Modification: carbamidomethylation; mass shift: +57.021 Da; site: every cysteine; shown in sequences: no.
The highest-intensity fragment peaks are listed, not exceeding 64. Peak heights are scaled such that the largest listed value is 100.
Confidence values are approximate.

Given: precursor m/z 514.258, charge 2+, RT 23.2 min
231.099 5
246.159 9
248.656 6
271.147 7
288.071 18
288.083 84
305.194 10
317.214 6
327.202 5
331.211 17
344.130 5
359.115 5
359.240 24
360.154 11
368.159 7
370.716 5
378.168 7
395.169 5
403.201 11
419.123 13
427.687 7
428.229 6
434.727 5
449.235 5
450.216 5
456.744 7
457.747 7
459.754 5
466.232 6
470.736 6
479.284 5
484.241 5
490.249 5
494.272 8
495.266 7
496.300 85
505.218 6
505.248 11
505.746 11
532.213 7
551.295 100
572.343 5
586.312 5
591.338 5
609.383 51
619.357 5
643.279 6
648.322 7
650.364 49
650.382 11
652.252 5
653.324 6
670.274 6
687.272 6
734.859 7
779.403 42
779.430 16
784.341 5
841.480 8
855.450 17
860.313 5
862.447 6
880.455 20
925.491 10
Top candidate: DGDMIHLAR (very likely)
Mods: none
Chemical formula: C42H70N14O14S
Protein: D-aminopeptidase (dap, Q579G4)
Protein positions: 398-406
Organism: Brucella abortus
Measured neutral mass: 1026.501 Da
Residues whose order the peaks leave open: A8-R9
Peak identities: 246.16: y2, 248.66: y4++, 288.08: b3, 305.19: y5++, 359.24: y3, 370.72: y6++, 419.12: b4, 428.23: y7++, 456.74: y8++, 496.30: y4, 505.25: prec-H2O++, 505.75: prec-H2O++ isotope, 532.21: b5, 609.38: y5, 855.45: y7

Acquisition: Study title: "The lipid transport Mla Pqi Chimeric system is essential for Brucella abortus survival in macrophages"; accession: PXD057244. In terms of species, the sample is from Brucella abortus. The proteins had been digested by trypsin. Mass spectrometer used: timsTOF Pro.